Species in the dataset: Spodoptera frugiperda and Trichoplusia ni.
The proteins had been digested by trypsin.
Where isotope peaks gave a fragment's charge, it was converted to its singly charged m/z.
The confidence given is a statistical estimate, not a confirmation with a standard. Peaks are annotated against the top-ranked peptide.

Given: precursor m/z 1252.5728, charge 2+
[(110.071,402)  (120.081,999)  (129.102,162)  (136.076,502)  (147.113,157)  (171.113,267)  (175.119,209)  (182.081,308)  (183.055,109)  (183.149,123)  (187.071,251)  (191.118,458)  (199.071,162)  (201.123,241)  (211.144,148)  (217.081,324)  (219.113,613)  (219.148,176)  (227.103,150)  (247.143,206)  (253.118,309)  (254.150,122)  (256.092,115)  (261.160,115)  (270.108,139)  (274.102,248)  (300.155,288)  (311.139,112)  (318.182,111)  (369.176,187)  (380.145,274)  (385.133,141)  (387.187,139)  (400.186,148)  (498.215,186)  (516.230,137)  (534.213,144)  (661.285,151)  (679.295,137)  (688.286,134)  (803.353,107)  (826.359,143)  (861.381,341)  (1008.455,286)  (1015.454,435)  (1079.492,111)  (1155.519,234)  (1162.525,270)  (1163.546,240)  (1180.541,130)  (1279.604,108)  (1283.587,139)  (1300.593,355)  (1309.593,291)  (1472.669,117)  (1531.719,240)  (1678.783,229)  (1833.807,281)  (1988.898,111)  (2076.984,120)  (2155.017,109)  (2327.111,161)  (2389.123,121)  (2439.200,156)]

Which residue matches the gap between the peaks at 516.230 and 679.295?
The step is 163.065; tyrosine (Y) has residue mass 163.063 and matches it.

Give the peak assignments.
120.081 immonium F, 136.076 immonium Y, 171.113 b(2), 182.081 y(1), 253.118 y(2), 256.092 GES-H2O internal, 274.102 GES internal, 300.155 b(3), 318.182 VFA internal, 369.176 b(4)-H2O, 380.145 SEY internal, 387.187 b(4), 400.186 y(3), 498.215 b(5)-H2O, 516.230 b(5), 661.285 b(6)-H2O, 679.295 b(6), 826.359 b(7), 1300.593 b(11), 1531.719 y(14), 1678.783 y(15), 1833.807 b(16), 1988.898 y(17)

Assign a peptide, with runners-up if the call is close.
LGESEYFFGNRPSSFDATVFAY [0.99]

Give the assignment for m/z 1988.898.
Peak m/z 1988.898 -> y(17): the last 17 residues (YFFGNRPSSFDATVFAY), charge 1+.